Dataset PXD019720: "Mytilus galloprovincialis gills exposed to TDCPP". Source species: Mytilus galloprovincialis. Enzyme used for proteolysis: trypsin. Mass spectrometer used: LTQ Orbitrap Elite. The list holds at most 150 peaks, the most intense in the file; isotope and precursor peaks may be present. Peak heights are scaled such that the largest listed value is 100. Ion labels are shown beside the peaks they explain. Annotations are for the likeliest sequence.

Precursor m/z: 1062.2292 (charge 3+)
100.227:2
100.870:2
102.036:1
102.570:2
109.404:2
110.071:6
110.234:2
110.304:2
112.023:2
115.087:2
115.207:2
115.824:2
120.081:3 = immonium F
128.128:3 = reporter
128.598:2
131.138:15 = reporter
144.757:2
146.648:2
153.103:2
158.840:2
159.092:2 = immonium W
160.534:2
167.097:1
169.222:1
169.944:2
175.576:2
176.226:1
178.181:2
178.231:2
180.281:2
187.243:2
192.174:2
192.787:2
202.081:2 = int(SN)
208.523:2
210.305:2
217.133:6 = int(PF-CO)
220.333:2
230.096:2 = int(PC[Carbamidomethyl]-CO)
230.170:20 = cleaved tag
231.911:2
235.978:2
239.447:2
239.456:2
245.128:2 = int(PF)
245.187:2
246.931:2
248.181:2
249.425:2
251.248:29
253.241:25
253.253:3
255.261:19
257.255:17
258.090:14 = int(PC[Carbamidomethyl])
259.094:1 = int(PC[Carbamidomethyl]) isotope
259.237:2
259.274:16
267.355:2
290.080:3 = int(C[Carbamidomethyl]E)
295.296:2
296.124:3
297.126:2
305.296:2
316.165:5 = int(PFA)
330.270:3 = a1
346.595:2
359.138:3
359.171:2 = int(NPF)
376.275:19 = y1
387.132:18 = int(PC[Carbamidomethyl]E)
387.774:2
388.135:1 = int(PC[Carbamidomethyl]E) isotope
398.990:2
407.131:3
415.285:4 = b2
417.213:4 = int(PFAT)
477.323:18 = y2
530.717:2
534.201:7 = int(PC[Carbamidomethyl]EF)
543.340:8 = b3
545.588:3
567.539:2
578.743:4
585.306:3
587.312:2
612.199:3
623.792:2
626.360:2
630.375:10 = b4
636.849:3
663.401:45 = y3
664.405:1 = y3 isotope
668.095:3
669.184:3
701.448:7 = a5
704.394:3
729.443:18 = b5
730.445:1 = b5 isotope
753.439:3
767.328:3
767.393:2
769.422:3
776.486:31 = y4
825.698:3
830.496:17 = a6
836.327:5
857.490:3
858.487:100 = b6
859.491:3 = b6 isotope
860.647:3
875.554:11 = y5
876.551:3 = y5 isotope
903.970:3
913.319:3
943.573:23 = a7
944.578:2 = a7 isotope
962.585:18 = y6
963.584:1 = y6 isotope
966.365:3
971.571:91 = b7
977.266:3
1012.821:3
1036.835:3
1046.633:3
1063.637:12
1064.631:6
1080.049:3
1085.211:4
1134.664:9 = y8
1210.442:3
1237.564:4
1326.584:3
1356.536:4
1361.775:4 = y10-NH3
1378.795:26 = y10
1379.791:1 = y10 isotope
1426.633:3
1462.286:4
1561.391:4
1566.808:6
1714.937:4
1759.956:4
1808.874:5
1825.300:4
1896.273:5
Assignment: K[TMT6plex]GQSVEIPC[Carbamidomethyl]EFTSNPFATSVIWTK[TMT6plex]
Chance of being right: 99%
Mods: a TMT 6/10/11-plex tag on K1, carbamidomethylation on C9 and a TMT 6/10/11-plex tag on K24
Molecular formula: C139[13C]8H228N32[15N]2O42S
Intensity explained: 61%
Bond coverage: 14 of 23
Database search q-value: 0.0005
Source protein: Hemicentin (MGAL_10B052986, A0A8B6GHQ6)
Residues: 3601-3624
Protein's organism: Mytilus galloprovincialis
Residues the ladder does not order: K1-G2, P8-N14, P15-F16, A17-T18